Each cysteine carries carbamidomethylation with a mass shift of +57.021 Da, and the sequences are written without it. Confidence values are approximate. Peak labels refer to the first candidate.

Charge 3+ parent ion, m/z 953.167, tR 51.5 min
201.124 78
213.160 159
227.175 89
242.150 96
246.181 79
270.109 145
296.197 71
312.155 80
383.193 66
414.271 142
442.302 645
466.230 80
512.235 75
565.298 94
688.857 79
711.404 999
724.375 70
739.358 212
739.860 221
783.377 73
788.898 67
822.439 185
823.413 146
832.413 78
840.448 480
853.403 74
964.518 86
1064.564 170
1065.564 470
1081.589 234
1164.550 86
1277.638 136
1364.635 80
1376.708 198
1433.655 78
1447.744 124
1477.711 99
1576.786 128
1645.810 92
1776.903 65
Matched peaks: 246.181 [y2 +VK], 442.302 [y4 +PV], 711.404 [y7 +PGD], 840.448 [y8 +E], 1081.589 [y10 +QI], 213.160 [b2 +VI], 964.518 [b9], 1065.564 [b10 +T], 1277.638 [b12 +PD], 1376.708 [b13 +V], 688.857 [b13++], 1447.744 [b14 +A], 724.375 [b14++], 1576.786 [b15 +E], 788.898 [b15++], 832.413 [b16++ +S], 1776.903 [b17 +L], 822.439 [y8-H2O], 823.413 [y8-NH3], 1064.564 [y10-NH3], 1645.810 [b16-H2O], 201.124 [internal-IS], 242.150 [internal-LQ], 270.109 [internal-PGD], 296.197 [internal-PVV], 312.155 [internal-PDV], 383.193 [internal-PDVA], 466.230 [internal-PGDPV], 512.235 [internal-PDVAE], 565.298 [internal-PGDPVV]
Rank 1: VISIDEVHATPDVAESLQIEPGDPVVK
P(correct): 99%
Not ruled out: none
Formula: C126H205N31O44
Monoisotopic mass: 2856.4757 Da
Residues the ladder does not order: V1-I2, S3-A9, P11-D12, Q18-I19, P21-D23, P24-V25, V26-K27

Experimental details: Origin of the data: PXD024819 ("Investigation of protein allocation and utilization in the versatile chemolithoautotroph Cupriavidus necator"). Organism: Cupriavidus necator H16. Experimental condition: strain: H16 (DSM 428); genome: GCA_000009285.2; material: whole cells; setting: chemostat steady state; medium: minimal medium, ammonium limitation (fructose carbon source); dilution rate: 0.25 per hour. Peptides were generated by digestion with trypsin. The spectra come from Q Exactive HF, and fragmentation was by HCD.